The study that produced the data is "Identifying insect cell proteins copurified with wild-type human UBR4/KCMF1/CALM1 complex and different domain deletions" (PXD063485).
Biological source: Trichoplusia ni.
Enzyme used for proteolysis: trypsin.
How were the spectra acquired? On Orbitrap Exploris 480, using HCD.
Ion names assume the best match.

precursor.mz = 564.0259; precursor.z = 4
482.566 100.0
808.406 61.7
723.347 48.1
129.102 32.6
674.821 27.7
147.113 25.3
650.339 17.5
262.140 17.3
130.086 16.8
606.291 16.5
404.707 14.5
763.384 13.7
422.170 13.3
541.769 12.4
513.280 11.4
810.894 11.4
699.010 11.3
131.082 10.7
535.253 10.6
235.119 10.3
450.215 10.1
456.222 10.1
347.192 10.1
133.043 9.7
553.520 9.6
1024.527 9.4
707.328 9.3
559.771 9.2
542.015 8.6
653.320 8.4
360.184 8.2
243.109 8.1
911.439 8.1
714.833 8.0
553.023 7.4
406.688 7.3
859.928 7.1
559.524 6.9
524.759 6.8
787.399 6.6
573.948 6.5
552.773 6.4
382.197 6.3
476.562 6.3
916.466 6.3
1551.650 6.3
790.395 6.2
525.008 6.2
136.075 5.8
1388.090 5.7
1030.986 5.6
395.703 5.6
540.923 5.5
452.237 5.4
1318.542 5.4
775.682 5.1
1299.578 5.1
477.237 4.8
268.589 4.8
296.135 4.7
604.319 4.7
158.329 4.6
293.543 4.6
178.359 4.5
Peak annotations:
y11^3 482.566
b6 808.406
y11^2 723.347
y1-H2O 129.102
y10^2 674.821
y1 147.113
y2 262.140
y1-NH3 130.086
y9^2 606.291
b6^2 404.707
y3 422.170
y8^2 541.769
internal RLQD 513.280
y4 535.253
internal PH 235.119
y10^3 450.215
b5^2 347.192
C(cam) immonium 133.043
prec-NH3^4 559.771
y15^3 653.320
y11-NH3^2 714.833
b13^2 859.928
prec-H2O^4 559.524
b14^2 916.466
b6-H2O 790.395
Y immonium 136.075
b6-H2O^2 395.703
b3 452.237
b2 296.135
Leading candidate: TH(cam)RLQDPHEREYVLC(cam)DK (tentative); alternatively (cam)-THRLQDPHEREYVLC(cam)DK (tentative)
The doubt is over which residue is modified.
Neutral mass: 2252.074 Da